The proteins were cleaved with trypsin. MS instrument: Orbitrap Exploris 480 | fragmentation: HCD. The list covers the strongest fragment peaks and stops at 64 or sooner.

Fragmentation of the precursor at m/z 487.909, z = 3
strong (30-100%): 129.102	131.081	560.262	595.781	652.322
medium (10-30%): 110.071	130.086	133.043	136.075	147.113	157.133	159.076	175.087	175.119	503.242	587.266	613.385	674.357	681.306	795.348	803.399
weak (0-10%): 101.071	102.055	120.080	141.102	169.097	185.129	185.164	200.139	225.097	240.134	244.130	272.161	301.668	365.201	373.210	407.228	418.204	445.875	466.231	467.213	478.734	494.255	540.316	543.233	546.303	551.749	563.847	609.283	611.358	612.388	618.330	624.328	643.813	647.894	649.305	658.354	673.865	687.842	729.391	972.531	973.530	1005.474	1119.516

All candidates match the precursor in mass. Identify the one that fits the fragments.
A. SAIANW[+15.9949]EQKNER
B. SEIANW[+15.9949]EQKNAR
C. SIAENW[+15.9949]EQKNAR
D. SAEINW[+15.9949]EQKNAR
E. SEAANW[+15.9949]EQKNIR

Best fit: A
Totals of matched b and y ions: 14 for A, 2 for B, 4 for C, 4 for D and 2 for E.

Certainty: strong, 90%
Fragment matches: 175.119 is y(1) | 418.204 is y(3) | 546.303 is y(4) | 674.357 is y(5) | 803.399 is y(6) | 1005.474 is y(7) | 503.242 is y(7)^2 | 1119.516 is y(8) | 560.262 is y(8)^2 | 595.781 is y(9)^2 | 652.322 is y(10)^2 | 687.842 is y(11)^2 | 159.076 is b(2) | 272.161 is b(3) | 551.749 is y(8)-NH3^2 | 587.266 is y(9)-NH3^2 | 643.813 is y(10)-NH3^2 | 131.081 is a(2) | 157.133 is int(AI-CO) | 185.129 is int(AI) | 101.071 is imm(Q) | 102.055 is imm(E)